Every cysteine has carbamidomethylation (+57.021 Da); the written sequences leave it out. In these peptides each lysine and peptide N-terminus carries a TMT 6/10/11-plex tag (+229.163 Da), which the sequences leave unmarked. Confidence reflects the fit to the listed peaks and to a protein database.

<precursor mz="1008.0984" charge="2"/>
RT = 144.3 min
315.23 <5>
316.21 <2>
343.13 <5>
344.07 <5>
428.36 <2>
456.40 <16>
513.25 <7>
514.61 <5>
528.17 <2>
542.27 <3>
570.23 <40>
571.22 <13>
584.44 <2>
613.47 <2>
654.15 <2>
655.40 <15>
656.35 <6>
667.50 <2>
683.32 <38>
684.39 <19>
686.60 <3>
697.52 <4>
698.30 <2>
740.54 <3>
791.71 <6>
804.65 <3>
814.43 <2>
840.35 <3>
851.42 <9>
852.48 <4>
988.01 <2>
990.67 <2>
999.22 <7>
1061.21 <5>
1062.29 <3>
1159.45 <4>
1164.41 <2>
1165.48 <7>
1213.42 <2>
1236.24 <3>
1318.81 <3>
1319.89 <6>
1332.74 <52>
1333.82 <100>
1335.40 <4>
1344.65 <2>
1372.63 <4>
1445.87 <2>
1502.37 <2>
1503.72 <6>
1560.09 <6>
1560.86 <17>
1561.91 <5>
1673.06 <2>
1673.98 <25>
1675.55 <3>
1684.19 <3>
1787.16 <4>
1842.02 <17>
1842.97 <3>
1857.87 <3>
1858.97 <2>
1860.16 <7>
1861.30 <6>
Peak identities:
- 1164.41: y10
- 1332.74: y12
- 343.13: b1
- 456.40: b2
- 513.25: b3
- 570.23: b4
- 683.32: b5
- 851.42: b7
- 315.23: a1
- 428.36: a2
- 542.27: a4
- 655.40: a5
- 999.22: precursor-H2O 2+
- 571.22: b4 isotope
- 684.39: b5 isotope
- 852.48: b7 isotope
Likeliest peptide: ILGGIPAPIYFGALIDR (0.99)
Monoisotopic mass: 2014.1818 Da; Bond coverage: 6 of 16; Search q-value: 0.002; From protein: Solute carrier organic anion transporter family member 1A4 (Slco1a4, Q9EP96); Position in protein: 557-573; Measured neutral mass: 2014.182 Da

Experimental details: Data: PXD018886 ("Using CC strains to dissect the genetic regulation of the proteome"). The biological material was derived from Mus musculus. Sample details: material: liver; strain: Collaborative Cross inbred strains (mixed); mixed: 10 Collaborative Cross mice of both sexes plus pooled reference channel. Digestion was done with trypsin. Instrument = Orbitrap Fusion Lumos; fragmentation = CID. MS2 resolution: low (0.5 m/z tolerance).